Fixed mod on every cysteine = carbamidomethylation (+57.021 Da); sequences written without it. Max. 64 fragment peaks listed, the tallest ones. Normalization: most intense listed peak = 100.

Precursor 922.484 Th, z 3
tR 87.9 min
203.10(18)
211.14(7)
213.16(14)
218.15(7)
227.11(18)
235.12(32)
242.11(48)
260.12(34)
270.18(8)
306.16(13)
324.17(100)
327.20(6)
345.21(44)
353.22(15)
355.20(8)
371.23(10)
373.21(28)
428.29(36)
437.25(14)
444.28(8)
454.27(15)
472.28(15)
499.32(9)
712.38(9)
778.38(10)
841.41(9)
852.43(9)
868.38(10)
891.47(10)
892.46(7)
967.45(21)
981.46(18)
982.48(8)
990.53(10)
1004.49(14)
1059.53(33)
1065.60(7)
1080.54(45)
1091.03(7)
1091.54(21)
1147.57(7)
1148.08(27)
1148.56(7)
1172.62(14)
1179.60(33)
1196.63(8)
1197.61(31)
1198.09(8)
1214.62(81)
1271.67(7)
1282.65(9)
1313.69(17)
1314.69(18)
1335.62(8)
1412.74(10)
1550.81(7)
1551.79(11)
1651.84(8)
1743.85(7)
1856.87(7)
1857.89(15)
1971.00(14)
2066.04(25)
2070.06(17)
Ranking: {"TTGIVLDSGDGVTHVVPIYEGFALPHA": "high, 90%"}
Monoisotopic mass: 2764.4072 Da; Share of listed intensity explained: 54%; Backbone bonds with an ion: 15 of 26; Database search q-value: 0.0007; Termini: one end was not made by the enzyme; Stretches of unproven order: S8-H14, P17-I18, G21-A23, H26-A27
Peak identities: 203.10 b2, 211.14 internal-PI, 213.16 internal-IV, 227.11 y2, 235.12 internal-PH, 242.11 b3-H2O, 260.12 b3, 270.18 internal-GIV, 306.16 y3-H2O, 324.17 y3, 345.21 a4, 355.20 b4-H2O, 371.23 internal-TGIV, 373.21 b4, 437.25 y4, 444.28 a5, 454.27 b5-H2O, 472.28 b5, 712.38 y7, 841.41 y8, 1004.49 y9, 1091.03 y21++, 1147.57 y22++, 1214.62 y11, 1313.69 y12, 1412.74 y13, 1551.79 b16, 2066.04 y20

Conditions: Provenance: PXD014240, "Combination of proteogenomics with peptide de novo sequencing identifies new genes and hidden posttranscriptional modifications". Taxon: Sordaria macrospora. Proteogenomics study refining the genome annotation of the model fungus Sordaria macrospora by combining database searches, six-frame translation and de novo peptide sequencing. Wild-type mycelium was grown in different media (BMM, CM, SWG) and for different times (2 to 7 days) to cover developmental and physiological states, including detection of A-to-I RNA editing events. Recorded for this sample: strain: R19027 (wild type); genotype: wild type; genome: PRJNA391581; material: mycelium; time: 7 days; medium: BMM liquid medium; method: trypsin digestion, pH 8. The protease here was trypsin.